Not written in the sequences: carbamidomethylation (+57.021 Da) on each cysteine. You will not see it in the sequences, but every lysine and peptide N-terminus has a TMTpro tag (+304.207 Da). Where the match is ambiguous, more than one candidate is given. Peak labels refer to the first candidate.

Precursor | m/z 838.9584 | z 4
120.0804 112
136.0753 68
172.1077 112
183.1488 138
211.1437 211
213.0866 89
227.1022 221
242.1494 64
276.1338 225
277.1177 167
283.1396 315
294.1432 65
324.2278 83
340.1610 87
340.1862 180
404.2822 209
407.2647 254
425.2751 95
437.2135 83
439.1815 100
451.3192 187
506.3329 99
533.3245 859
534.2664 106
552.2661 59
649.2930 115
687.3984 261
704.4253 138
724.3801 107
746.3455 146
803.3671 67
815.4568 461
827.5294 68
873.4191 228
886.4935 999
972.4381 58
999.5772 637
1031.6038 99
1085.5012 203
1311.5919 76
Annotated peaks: 120.0804 [immonium F], 183.1488 [int IP-CO], 211.1437 [int IP], 213.0866 [int PD], 227.1022 [int EP], 242.1494 [int LQ], 276.1338 [y2-H2O], 277.1177 [y2-NH3], 283.1396 [int PGQ], 294.1432 [y2], 324.2278 [int IPL], 340.1610 [int PGQG], 340.1862 [int PEL], 404.2822 [b1], 425.2751 [int PLIT], 437.2135 [int PGQGP], 439.1815 [int PDPE], 533.3245 [b2], 534.2664 [int PGQGPP], 552.2661 [int PDPEL], 687.3984 [b4], 815.4568 [b5], 886.4935 [b6], 999.5772 [b7]
Candidate: VEPGQAIPLITVPGQGPPPGGQPDPELLQF
Confidence: 60%
Alternative assignments: anything else, 40%
Neutral mass: 3351.804 Da

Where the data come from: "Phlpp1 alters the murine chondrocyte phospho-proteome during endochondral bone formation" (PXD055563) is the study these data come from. The biological source of the sample is Mus musculus. Peptides were produced with trypsin as the protease. Instrument used: Orbitrap Fusion Lumos.